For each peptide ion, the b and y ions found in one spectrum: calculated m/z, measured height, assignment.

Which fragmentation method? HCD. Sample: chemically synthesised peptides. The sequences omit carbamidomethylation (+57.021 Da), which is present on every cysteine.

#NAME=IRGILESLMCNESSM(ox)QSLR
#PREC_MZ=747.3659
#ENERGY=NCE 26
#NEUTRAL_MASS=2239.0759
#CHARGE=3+
175.119   20 <y1>
288.203   12 <y2>
369.184   9 <y6 2+>
375.235   24 <y3>
385.232   13 <b7 2+>
412.700   4 <y7 2+>
440.298   6 <b4>
441.774   15 <b8 2+>
503.294   22 <y4>
507.294   10 <b9 2+>
534.243   9 <y9 2+>
553.382   10 <b5>
587.310   4 <b10 2+>
614.258   29 <y10 2+>
650.329   16 <y5>
679.779   19 <y11 2+>
682.425   22 <b6>
708.852   43 <b12 2+>
737.361   37 <y6>
752.368   4 <b13 2+>
769.457   38 <b7>
824.393   100 <y7>
882.541   85 <b8>
933.431   4 <b16 2+>
953.436   33 <y8>
1013.581   66 <b9>
1067.479   42 <y9>
1173.612   13 <b10>
1227.509   35 <y10>
1358.550   5 <y11>
1416.697   8 <b12>
$$$$

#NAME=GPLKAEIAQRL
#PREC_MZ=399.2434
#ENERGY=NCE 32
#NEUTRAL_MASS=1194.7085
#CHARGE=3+
155.081   15 <b2>
268.166   5 <b3>
288.203   7 <y2>
396.261   5 <b4>
416.262   36 <y3>
464.782   12 <y8 2+>
467.298   4 <b5>
487.299   100 <y4>
521.324   3 <y9 2+>
596.340   22 <b6>
600.383   16 <y5>
709.424   2 <b7>
729.425   10 <y6>
800.462   35 <y7>
928.557   2 <y8>
$$$$

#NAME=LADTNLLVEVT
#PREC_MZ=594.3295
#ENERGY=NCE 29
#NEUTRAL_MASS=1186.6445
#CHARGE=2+
120.066   100 <y1>
185.128   27 <b2>
219.134   64 <y2>
300.155   10 <b3>
348.177   17 <y3>
401.203   4 <b4>
447.245   7 <y4>
515.246   23 <b5>
560.329   5 <y5>
628.330   62 <b6>
741.414   59 <b7>
840.483   34 <b8>
969.525   44 <b9>
1068.594   3 <b10>
$$$$

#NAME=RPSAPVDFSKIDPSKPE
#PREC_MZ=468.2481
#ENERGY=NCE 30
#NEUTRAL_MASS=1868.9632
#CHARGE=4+
148.060   2 <y1>
245.113   42 <y2>
254.161   2 <b2>
255.145   13 <b5 2+>
279.150   3 <y5 2+>
341.193   4 <b3>
373.208   3 <y3>
412.230   100 <b4>
457.253   3 <y8 2+>
486.921   4 <y13 3+>
500.769   6 <y9 2+>
509.283   2 <b5>
557.293   15 <y5>
574.303   6 <y10 2+>
608.352   3 <b6>
631.817   14 <y11 2+>
672.320   4 <y6>
681.351   3 <y12 2+>
723.378   3 <b7>
785.404   3 <y7>
1000.531   1 <y9>
$$$$

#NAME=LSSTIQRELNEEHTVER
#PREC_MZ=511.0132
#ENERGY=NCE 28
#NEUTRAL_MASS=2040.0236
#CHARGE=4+
175.119   3 <y1>
201.123   10 <b2>
321.172   6 <y5 2+>
385.693   4 <y6 2+>
403.230   3 <y3>
450.215   1 <y7 2+>
471.236   2 <y11 3+>
504.278   10 <y4>
507.236   2 <y8 2+>
513.922   2 <y12 3+>
551.617   6 <y13 3+>
563.778   3 <y9 2+>
579.964   2 <b15 3+>
585.299   13 <y14 3+>
614.310   75 <y15 3+>
628.299   1 <y10 2+>
641.337   8 <y5>
643.320   100 <y16 3+>
706.350   2 <y11 2+>
770.379   8 <y6>
826.921   6 <y13 2+>
877.445   4 <y14 2+>
899.422   2 <y7>
915.489   1 <b8>
1013.465   1 <y8>
$$$$

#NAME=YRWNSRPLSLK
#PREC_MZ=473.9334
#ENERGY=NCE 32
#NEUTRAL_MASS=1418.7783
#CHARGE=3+
147.113   38 <y1>
260.197   5 <y2>
279.186   2 <y5 2+>
320.172   5 <b2>
347.229   3 <y3>
432.217   16 <b6 2+>
537.286   17 <b8 2+>
550.814   5 <y9 2+>
557.366   8 <y5>
580.802   100 <b9 2+>
637.344   43 <b10 2+>
1160.596   2 <b9>
$$$$

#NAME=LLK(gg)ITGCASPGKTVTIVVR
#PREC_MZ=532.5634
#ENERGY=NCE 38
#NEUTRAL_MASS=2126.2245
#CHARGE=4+
175.119   63 <y1>
227.175   35 <b2>
274.187   16 <y2>
357.229   11 <y10 3+>
373.256   53 <y3>
458.303   10 <y8 2+>
469.313   32 <b3>
486.340   29 <y4>
486.814   9 <y9 2+>
514.289   22 <b14 3+>
535.340   72 <y10 2+>
578.856   25 <y11 2+>
587.388   83 <y5>
686.456   52 <y6>
694.390   9 <y13 2+>
722.901   19 <y14 2+>
773.424   29 <y15 2+>
787.504   100 <y7>
829.967   13 <y16 2+>
915.599   12 <y8>
972.620   42 <y9>
1069.673   43 <y10>
1156.705   11 <y11>
1227.742   7 <y12>
$$$$

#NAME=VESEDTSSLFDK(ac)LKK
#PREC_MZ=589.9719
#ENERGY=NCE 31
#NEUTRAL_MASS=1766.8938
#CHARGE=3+
147.113   10 <y1>
229.118   43 <b2>
275.208   11 <y2>
316.150   2 <b3>
388.292   7 <y3>
410.750   3 <y6 2+>
467.292   2 <y7 2+>
510.808   4 <y8 2+>
554.324   9 <y9 2+>
558.397   15 <y4>
604.848   21 <y10 2+>
662.361   29 <y11 2+>
673.424   17 <y5>
726.883   14 <y12 2+>
770.399   100 <y13 2+>
820.493   42 <y6>
834.920   30 <y14 2+>
933.577   20 <y7>
1020.609   29 <y8>
1107.641   27 <y9>
1208.688   13 <y10>
1323.715   13 <y11>
$$$$

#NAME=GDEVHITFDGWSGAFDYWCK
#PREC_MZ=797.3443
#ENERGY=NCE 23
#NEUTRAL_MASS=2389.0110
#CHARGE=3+
147.113   26 <y1>
307.143   29 <y2>
459.694   21 <y6 2+>
493.223   22 <y3>
495.213   5 <y7 2+>
523.724   6 <y8 2+>
536.241   4 <b10 2+>
567.240   44 <y9 2+>
629.280   38 <b11 2+>
651.310   17 <b6>
656.286   33 <y4>
660.279   6 <y10 2+>
672.796   43 <b12 2+>
701.307   19 <b13 2+>
736.826   40 <b14 2+>
752.357   19 <b7>
771.313   63 <y5>
810.360   12 <b15 2+>
867.873   7 <b16 2+>
899.426   7 <b8>
918.381   94 <y6>
989.419   29 <y7>
1014.453   15 <b9>
1046.440   100 <y8>
1071.474   66 <b10>
1122.460   18 <b19 2+>
1133.472   82 <y9>
1257.553   33 <b11>
1472.644   5 <b14>
$$$$

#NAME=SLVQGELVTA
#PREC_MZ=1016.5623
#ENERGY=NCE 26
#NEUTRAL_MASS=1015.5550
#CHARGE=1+
191.103   3 <y2>
201.123   15 <b2>
290.171   3 <y3>
300.192   16 <b3>
403.255   1 <y4>
485.272   14 <b5>
589.319   4 <y6>
614.314   72 <b6>
717.378   14 <y7>
727.398   100 <b7>
816.446   4 <y8>
826.467   59 <b8>
927.515   20 <b9>
$$$$

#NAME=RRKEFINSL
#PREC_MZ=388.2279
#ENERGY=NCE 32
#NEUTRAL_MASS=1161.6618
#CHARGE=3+
132.102   40 <y1>
157.108   1 <b2 2+>
219.134   18 <y2>
221.156   7 <b3 2+>
285.677   18 <b4 2+>
313.210   3 <b2>
359.211   20 <b5 2+>
415.753   28 <b6 2+>
472.775   100 <b7 2+>
516.291   23 <b8 2+>
570.347   2 <b4>
717.415   4 <b5>
944.542   2 <b7>
$$$$

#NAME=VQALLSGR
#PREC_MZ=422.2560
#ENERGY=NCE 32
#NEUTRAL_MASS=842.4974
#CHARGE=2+
175.119   8 <y1>
228.134   32 <b2>
232.140   4 <y2>
299.171   12 <b3>
319.172   17 <y3>
432.257   23 <y4>
545.341   25 <y5>
616.378   100 <y6>
744.436   9 <y7>
$$$$